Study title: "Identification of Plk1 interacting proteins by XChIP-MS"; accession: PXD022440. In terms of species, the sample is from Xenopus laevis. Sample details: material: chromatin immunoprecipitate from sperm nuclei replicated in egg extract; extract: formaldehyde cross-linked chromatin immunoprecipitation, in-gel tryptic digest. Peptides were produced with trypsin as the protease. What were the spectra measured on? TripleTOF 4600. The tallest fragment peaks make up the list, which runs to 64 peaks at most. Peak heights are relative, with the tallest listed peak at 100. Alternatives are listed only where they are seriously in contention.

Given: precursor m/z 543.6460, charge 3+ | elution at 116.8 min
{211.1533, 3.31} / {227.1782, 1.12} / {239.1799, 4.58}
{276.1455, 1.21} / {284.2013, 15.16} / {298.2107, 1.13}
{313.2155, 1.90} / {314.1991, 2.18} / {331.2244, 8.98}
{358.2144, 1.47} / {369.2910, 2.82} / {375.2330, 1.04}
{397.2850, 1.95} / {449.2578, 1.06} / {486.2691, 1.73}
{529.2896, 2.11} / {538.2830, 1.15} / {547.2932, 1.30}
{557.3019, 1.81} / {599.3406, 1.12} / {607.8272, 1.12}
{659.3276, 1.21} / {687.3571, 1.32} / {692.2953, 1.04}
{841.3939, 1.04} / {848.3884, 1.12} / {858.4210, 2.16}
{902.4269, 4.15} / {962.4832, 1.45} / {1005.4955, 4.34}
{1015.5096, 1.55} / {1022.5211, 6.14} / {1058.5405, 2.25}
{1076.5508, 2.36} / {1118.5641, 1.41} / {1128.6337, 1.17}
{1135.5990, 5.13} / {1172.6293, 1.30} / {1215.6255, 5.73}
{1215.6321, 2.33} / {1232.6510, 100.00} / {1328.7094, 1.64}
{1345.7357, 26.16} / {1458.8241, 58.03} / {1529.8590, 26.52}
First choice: VALLPLFQAETDRR
Probability correct: 99%
Mods: none | Theoretical neutral mass: 1627.9046 Da | Mass error: +7.1 ppm | Explained intensity: 87% | Bond coverage: 7 of 13 | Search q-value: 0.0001 | From protein: NADH dehydrogenase [ubiquinone] 1 alpha subcomplex subunit 13 (ndufa13.L, Q66KN4) | Residues: 69-82 | Taxon: Xenopus laevis | Neutral mass: 1627.916 Da | Residues the ladder does not order: F7-D12
Fragment ions:
mz,ion
331.2244,y2
1022.5211,y8
1135.5990,y9
1232.6510,y10
1345.7357,y11
1458.8241,y12
1529.8590,y13
284.2013,b3
397.2850,b4
313.2155,y2-H2O
314.1991,y2-NH3
529.2896,y4-H2O
858.4210,y7-NH3
1005.4955,y8-NH3
1118.5641,y9-NH3
1215.6255,y10-NH3
607.8272,y10-H2O^2
1328.7094,y11-NH3
369.2910,a4
227.1782,int LL
358.2144,int PLF